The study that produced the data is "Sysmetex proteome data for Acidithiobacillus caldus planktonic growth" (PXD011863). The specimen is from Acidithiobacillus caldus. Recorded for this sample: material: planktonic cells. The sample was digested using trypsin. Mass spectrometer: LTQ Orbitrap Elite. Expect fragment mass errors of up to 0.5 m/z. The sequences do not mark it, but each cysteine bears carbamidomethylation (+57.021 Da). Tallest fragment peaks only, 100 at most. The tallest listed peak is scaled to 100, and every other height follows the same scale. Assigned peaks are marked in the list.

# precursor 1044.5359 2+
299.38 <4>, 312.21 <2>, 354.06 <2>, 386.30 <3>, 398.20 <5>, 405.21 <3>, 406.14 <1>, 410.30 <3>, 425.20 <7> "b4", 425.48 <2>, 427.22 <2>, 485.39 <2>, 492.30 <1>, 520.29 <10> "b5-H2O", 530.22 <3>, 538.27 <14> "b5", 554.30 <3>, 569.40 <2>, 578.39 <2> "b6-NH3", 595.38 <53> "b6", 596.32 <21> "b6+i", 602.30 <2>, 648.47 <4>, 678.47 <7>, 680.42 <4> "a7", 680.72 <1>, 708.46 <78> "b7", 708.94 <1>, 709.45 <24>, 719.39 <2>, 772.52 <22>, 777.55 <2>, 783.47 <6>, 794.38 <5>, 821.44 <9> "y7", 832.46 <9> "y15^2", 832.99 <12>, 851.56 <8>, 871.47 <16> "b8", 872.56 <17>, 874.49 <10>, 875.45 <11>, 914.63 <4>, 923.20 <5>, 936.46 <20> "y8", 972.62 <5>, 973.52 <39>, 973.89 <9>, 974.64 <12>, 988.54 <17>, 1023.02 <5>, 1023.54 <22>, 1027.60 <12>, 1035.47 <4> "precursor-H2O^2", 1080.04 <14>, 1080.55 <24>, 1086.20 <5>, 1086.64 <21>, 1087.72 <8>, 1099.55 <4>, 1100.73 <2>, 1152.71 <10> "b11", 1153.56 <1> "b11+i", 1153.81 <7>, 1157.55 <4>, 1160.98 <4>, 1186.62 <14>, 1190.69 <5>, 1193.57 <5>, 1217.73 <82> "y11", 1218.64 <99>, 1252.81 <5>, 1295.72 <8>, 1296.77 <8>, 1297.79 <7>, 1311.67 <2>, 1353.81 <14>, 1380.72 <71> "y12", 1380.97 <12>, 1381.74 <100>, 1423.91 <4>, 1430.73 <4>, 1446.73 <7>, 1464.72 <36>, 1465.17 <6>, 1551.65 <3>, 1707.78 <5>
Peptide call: (pyro)-QIAELGIYPALDPLDSFSR
Match confidence: high
Mods: cyclisation to pyroglutamate on the N-terminus; Monoisotopic mass: 2087.0575 Da; Bonds covered: 7 of 18; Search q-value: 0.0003; Measured neutral mass: 2087.057 Da; Stretches of unproven order: Q1-E4, P9-L11, P13-R19